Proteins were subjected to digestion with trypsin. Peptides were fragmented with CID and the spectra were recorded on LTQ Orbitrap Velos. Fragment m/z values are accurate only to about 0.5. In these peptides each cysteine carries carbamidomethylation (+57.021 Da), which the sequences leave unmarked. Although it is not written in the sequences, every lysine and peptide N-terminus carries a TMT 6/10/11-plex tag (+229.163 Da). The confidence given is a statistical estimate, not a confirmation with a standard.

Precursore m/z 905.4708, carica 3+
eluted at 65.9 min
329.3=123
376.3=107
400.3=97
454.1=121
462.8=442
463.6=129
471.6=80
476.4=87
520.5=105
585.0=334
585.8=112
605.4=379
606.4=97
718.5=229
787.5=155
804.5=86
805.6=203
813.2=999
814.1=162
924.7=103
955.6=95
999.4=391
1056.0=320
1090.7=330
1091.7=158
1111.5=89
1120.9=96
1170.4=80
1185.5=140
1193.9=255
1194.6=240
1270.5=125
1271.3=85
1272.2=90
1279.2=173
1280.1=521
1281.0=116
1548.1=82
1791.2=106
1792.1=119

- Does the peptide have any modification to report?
  No, there is none to report.

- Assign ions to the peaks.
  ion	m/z
y1	376.3
y5	924.7
y5^2	462.8
y6^2	520.5
y7^2	585.0
y11^2	813.2
y14^2	955.6
y15^2	999.4
y16^2	1056.0
y18^2	1193.9
b1	329.3
b2	476.4
b3	605.4
b4	718.5
b5	805.6
b8	1090.7
b18^2	1170.4
b5-18	787.5
b3 isotope	606.4
b8 isotope	1091.7

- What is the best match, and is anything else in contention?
  VFEISLGDLNNDEDQTYRK, almost certain

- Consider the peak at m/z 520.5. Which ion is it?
  What appears at m/z 520.5 is y6^2, namely the last 6 residues (DQTYRK), charge 2+.

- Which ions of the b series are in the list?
  b1, b2, b3, b4, b5, b8 and b18.

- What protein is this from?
  40S ribosomal protein S3a (PCAL00307_LOCUS13193, A0A7S4E908), residues 91 to 109 (shared; other genes: 2).